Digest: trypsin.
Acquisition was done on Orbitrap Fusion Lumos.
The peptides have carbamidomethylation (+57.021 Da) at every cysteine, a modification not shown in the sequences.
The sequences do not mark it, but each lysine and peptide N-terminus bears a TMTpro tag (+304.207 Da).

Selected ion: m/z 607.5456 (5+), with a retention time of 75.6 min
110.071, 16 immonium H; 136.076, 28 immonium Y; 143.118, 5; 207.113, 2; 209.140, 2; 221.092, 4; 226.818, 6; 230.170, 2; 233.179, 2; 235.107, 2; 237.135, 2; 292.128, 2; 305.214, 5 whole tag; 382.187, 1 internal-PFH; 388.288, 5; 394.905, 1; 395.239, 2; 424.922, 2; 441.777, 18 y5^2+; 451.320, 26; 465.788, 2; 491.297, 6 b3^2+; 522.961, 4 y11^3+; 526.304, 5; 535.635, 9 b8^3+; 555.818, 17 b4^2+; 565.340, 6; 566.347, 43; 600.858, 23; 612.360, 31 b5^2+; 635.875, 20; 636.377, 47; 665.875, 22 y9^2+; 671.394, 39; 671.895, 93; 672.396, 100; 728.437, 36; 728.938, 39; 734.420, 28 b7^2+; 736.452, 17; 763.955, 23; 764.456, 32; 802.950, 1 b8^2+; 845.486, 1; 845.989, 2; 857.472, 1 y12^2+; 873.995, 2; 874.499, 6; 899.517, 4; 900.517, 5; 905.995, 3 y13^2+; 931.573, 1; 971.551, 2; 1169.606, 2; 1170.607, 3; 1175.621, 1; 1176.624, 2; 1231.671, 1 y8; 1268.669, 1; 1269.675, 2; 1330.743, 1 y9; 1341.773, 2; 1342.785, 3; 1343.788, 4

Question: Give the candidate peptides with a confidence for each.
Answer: KEDELPFHVVAYDFGAKR, probability 99%

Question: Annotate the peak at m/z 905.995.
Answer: Identity of m/z 905.995: y13^2+ - the last 13 residues (PFHVVAYDFGAKR), charge 2+.

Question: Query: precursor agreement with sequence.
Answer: With a calculated m/z of 607.5454, the error comes to +0.4 ppm.

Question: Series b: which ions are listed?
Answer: b3, b4, b5, b7 and b8.

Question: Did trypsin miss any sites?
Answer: The peptide has 2, after K1 and K17.